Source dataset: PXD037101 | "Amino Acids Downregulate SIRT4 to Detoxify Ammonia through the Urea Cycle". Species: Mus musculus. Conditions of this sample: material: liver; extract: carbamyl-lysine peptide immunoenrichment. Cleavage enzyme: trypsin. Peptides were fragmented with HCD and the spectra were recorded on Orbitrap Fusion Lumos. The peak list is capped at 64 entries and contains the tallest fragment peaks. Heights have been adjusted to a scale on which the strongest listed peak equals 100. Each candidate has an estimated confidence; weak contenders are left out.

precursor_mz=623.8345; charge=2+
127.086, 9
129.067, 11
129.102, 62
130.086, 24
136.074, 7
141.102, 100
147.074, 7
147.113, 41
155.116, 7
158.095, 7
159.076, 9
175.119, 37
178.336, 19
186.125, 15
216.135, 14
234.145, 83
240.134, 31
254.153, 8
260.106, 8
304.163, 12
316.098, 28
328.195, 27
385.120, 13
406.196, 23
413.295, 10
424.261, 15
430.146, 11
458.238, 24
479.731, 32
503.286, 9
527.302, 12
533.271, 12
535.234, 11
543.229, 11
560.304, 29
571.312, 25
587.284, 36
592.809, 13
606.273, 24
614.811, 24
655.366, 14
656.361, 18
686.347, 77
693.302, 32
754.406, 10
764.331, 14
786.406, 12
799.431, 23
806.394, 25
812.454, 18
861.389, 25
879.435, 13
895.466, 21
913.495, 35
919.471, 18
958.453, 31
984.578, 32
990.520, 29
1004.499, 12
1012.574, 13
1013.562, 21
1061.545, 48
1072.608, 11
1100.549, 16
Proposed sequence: K(+57.02)AAIISAEGDSK (0.60); alternatively (+57.02)-KAAIISAEGDSK (0.30)
Taxon: Mus musculus
Observed mass: 1245.654 Da
Fragment assignments for the first candidate: {"y2": 234.15, "y1-H2O": 129.10, "y11": 1061.55, "y1": 147.11, "y7": 693.30, "b2-NH3": 240.13, "y10": 990.52, "b3": 328.20, "y8": 806.39, "y6": 606.27, "y1-NH3": 130.09, "y4": 406.20, "y9": 919.47, "b11": 1100.55, "b4-NH3": 424.26, "y2-H2O": 216.14, "y5": 535.23}